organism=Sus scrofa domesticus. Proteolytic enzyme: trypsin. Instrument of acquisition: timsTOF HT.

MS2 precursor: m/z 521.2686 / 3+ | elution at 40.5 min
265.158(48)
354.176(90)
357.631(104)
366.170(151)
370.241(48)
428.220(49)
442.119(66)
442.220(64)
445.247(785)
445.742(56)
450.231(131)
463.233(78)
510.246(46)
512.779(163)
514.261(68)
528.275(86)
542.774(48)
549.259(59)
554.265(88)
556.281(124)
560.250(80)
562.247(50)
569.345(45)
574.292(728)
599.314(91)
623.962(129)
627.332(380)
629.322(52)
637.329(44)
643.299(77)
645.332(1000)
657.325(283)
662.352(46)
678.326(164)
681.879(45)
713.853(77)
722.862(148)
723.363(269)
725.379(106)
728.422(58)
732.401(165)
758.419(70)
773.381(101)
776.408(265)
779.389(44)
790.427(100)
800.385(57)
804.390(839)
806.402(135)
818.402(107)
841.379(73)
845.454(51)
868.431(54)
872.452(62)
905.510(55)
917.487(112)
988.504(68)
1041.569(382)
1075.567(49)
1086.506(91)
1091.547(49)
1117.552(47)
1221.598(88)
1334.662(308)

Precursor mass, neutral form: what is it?
Applying (m/z − 1.00728) × 3 yields 1560.784 Da.

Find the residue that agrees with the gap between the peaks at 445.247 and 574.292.
A gap of 129.045 fits glutamate (E), residue mass 129.043.

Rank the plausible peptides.
#1 VQDKGEFLAEGGGVR (99%)

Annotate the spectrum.
| m/z | ion |
|---|---|
| 428.220 | y5-NH3 |
| 445.247 | y5 |
| 450.231 | b8-H2O^2 |
| 528.275 | b5 |
| 556.281 | y6-H2O |
| 574.292 | y6 |
| 627.332 | y7-H2O |
| 629.322 | a6 |
| 645.332 | y7 |
| 657.325 | b6 |
| 722.862 | y14-H2O^2 |
| 723.363 | y14-NH3^2 |
| 758.419 | y8 |
| 804.390 | b7 |
| 917.487 | b8 |
| 988.504 | b9 |
| 1091.547 | y11 |
| 1117.552 | b10 |
| 1334.662 | y13 |

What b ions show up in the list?
b5, b6, b7, b8, b9 and b10.

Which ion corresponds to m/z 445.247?
m/z 445.247 is labelled y5, which refers to the last 5 residues (GGGVR), charge 1+.

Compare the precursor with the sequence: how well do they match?
Theoretical m/z = 521.2705, thus error = -3.6 ppm.